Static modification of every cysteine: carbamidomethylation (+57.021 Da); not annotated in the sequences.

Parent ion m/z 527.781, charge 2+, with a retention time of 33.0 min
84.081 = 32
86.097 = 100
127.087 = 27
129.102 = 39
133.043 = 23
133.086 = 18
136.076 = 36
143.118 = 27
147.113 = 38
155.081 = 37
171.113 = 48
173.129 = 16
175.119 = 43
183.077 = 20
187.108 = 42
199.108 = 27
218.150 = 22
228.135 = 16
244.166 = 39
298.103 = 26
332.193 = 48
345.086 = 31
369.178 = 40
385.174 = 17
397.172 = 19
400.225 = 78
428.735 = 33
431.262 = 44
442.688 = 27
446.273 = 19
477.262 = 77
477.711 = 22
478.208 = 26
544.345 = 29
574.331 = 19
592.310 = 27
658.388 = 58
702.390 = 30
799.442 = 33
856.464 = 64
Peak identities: 84.081 (imm K-NH3), 86.097 (imm L/I), 129.102 (y1-H2O), 147.113 (y1), 155.081 (a2), 183.077 (b2), 218.150 (y2), 298.103 (b3), 332.193 (y3), 369.178 (a4), 397.172 (b4), 431.262 (y4), 544.345 (y5), 658.388 (y6)
Possible peptides:
1) (pyro)-QADVNLVNAK | near certain
PTMs: cyclisation to pyroglutamate on the N-terminus
Matched intensity: 39%
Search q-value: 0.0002
Protein match: D-3-phosphoglycerate dehydrogenase (PHGDH, O43175)
Species: Homo sapiens
Neutral mass: 1053.547 Da
Order taken from the database: Q1-A2
Looks chimeric with: TPGPGAQSALR/2 at m/z 527.79, with 175.119 (y1), 199.108 (b2), 446.273 (y4), 574.331 (y5), 702.390 (y7), 799.442 (y8), 856.464 (y9)

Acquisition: The sample derives from Homo sapiens. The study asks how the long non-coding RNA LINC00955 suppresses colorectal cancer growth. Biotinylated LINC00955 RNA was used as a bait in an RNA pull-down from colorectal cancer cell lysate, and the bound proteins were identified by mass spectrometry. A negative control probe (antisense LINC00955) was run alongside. Protein cleavage by trypsin. The instrument in this experiment was Q Exactive HF; ions were fragmented by HCD.